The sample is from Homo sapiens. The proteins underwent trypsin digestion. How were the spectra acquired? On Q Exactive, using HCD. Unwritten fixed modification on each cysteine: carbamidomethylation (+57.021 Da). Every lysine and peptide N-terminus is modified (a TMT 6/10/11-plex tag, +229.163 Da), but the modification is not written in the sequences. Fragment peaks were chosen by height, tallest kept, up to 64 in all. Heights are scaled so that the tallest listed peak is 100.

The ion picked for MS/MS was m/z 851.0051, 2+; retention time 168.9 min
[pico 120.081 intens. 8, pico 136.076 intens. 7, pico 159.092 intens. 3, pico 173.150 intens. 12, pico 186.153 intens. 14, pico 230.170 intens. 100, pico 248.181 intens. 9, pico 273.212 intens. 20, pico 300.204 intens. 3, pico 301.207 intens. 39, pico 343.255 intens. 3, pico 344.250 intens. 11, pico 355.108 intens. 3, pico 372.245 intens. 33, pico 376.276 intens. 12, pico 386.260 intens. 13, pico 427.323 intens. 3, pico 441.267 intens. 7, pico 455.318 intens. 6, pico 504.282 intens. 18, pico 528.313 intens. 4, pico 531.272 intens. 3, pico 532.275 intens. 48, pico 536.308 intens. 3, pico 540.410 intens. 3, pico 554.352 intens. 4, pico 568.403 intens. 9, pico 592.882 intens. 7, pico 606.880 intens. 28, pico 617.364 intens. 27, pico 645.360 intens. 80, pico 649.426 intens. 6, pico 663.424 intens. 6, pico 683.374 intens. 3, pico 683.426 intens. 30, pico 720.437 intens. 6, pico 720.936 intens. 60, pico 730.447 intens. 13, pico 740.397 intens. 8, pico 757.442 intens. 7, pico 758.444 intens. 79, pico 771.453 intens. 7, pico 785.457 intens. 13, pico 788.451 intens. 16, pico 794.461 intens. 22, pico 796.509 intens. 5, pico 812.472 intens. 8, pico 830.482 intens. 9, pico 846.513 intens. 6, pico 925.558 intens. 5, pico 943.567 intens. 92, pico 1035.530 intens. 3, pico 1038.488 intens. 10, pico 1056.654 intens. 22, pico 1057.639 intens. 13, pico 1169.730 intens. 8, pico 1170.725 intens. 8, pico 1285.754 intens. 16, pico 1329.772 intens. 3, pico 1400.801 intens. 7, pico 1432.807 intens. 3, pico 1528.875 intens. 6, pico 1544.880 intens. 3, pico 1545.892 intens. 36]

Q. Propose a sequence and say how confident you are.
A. AACLLPKLDEL (confidence 0.99)

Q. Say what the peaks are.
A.
ion	m/z
cleaved tag	230.170
a1	273.212
b1	301.207
a2	344.250
b2	372.245
internal-PK-CO	427.323
internal-PK	455.318
a3	504.282
b3	532.275
internal-LPK	568.403
b7++	606.880
a4	617.364
b4	645.360
b8++	663.424
internal-PKLD	683.426
b9++	720.936
a5	730.447
b5	758.444
b10++	785.457
internal-PKLDE	812.472
y5	846.513
y6-H2O	925.558
y6	943.567
y7	1056.654
y8	1169.730
y8 iso1	1170.725
y9	1329.772
y10	1400.801

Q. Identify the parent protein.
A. Albumin (ALB, P02768), residues 199 to 209.